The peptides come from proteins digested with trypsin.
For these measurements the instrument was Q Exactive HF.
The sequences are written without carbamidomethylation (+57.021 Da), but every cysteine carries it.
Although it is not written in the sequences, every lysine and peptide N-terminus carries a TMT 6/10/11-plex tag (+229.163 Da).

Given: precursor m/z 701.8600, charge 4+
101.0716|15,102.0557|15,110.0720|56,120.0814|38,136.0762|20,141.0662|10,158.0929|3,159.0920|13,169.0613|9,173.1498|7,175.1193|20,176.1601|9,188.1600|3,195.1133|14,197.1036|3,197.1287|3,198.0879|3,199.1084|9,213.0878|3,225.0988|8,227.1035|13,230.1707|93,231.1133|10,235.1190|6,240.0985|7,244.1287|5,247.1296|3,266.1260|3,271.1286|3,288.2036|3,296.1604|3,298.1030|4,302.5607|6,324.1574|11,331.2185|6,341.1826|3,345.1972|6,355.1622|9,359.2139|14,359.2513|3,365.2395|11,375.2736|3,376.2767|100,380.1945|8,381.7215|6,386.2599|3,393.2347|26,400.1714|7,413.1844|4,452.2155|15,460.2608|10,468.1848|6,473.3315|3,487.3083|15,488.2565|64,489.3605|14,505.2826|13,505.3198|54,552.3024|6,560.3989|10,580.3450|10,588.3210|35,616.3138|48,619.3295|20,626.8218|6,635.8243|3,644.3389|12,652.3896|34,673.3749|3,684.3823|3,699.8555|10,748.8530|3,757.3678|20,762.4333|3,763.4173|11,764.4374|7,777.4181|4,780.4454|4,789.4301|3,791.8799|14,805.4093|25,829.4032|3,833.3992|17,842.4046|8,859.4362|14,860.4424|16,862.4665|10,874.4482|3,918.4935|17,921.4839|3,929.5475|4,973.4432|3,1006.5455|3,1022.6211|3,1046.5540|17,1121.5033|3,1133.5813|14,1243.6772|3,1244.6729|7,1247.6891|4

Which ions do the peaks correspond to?
y(1) +K	376.2767
y(2) +E	505.3198
y(3) +F	652.3896
y(4) +Q	780.4454
y(6) +PE	1006.5455
y(7)++ +P	552.3024
b(1) +Y	393.2347
b(3) +PE	619.3295
b(4) +W	805.4093
b(5) +L	918.4935
b(6) +Q	1046.5540
b(7) +S	1133.5813
b(8)++ +H	635.8243
b(9)++ +Q	699.8555
b(10)++ +D	757.3678
y(1)-NH3	359.2513
y(2)-H2O	487.3083
y(4)-H2O	762.4333
y(4)-NH3	763.4173
y(4)-H2O++	381.7215
b(8)-H2O++	626.8218
b(10)-NH3++	748.8530
b(11)-H2O++	791.8799
b(12)-H2O++	842.4046
a(1)	365.2395
a(4)	777.4181
int. PP	195.1133
int. SH-CO	197.1036
int. TP	199.1084
int. SH	225.0988
int. PE	227.1035
int. HQ	266.1260
int. TPP	296.1604
int. PPE	324.1574
int. PEQ	355.1622
int. PEW	413.1844
int. PPEQ	452.2155
int. SHQD	468.1848
immonium Q	101.0716
immonium E	102.0557
immonium H	110.0720
immonium F	120.0814
immonium Y	136.0762
immonium W	159.0920
tag ion	230.1707

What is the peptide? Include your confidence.
YPEWLQSHQDSTPPEQFEK (99%)